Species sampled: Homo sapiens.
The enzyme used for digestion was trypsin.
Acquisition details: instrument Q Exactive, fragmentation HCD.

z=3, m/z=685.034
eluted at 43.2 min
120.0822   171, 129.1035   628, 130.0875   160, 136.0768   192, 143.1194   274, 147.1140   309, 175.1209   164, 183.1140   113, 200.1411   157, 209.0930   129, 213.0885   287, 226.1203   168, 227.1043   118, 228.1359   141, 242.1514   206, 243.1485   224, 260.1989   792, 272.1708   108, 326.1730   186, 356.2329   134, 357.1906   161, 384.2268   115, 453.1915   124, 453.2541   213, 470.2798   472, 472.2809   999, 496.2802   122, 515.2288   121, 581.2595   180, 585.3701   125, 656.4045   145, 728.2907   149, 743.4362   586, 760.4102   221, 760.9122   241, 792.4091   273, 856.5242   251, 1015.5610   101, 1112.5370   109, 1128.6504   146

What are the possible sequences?
NKNLPPEEQM[Oxidation]ISALPDIK - 0.99

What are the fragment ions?
472.2809 y4; 260.1989 y2; 129.1035 y1-H2O; 743.4362 y7; 470.2798 b4; 147.1140 y1; 213.0885 int PD; 792.4091 y14^2+; 856.5242 y8; 760.9122 y14-CH4SO^2+ iso1; 243.1485 b2; 760.4102 y14-CH4SO^2+; 453.2541 b4-NH3; 326.1730 int LPD; 581.2595 int PPEEQ; 226.1203 b2-NH3; 357.1906 b3; 130.0875 y1-NH3; 200.1411 int NL-CO; 656.4045 y6; 228.1359 int NL; 356.2329 int KNL; 209.0930 int PE-H2O; 585.3701 y5; 227.1043 int PE